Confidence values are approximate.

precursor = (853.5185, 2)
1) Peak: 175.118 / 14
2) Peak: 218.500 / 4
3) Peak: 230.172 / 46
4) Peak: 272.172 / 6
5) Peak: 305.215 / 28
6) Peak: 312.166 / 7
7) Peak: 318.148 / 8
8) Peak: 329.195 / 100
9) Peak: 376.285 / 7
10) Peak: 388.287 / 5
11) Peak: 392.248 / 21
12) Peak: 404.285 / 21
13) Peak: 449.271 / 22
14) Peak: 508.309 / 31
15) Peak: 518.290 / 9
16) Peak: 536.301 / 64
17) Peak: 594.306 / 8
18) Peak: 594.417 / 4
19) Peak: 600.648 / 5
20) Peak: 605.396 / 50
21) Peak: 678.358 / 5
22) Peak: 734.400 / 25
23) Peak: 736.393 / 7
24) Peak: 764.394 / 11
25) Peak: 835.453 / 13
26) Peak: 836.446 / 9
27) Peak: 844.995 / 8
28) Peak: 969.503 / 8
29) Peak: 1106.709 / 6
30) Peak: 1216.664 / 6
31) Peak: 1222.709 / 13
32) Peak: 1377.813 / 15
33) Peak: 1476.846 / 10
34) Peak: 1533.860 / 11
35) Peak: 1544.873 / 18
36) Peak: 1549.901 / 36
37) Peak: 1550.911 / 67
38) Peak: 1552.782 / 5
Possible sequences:
#1 (tmtpro)-K(tmtpro)GALQVGDGPR: 99%
Modified residues: a TMTpro tag on the N-terminus and a TMTpro tag on K1; From protein: Agrin (Agrn, A2ASQ1); Taxon: Mus musculus; Precursor neutral mass: 1705.022 Da
Peaks accounted for: 175.12 = y1 | 272.17 = y2 | 312.17 = y3-NH3 | 329.20 = y3 | 845.00 = prec-NH3++ | 969.50 = y10 | 1106.71 = b5 | 1377.81 = b8

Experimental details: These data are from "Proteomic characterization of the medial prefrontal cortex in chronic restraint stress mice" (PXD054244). The sample material stems from Mus musculus. Sample conditions: material: medial prefrontal cortex. Peptides were produced with trypsin as the protease. What were the spectra measured on? Orbitrap Fusion Lumos.